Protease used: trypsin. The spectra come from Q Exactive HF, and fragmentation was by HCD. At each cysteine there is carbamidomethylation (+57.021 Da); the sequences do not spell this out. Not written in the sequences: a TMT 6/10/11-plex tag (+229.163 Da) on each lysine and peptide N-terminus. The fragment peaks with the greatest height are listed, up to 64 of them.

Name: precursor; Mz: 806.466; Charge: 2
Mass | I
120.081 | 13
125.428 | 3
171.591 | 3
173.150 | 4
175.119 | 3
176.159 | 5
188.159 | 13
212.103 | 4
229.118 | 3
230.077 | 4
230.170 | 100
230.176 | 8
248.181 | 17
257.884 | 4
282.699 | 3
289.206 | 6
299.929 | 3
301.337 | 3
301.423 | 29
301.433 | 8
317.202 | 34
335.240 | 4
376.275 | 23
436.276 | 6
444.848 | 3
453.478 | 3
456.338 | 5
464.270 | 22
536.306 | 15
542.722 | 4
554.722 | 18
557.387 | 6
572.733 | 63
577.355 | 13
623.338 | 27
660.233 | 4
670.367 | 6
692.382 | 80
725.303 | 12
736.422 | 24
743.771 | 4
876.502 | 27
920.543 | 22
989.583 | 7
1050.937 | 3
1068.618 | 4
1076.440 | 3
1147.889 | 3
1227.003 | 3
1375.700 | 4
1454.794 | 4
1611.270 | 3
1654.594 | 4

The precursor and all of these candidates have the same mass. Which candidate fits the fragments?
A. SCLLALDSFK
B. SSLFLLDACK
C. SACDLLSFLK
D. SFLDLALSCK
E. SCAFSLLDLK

Answer D: SFLDLALSCK.

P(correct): 99%
Identified fragments: 376.275 (y1); 536.306 (y2); 623.338 (y3); 736.422 (y4); 920.543 (y6); 317.202 (b1); 464.270 (b2); 577.355 (b3); 692.382 (b4); 876.502 (b6); 989.583 (b7); 289.206 (a1); 436.276 (a2); 229.118 (int LD); 120.081 (Imm-F); 230.170 (tag ion)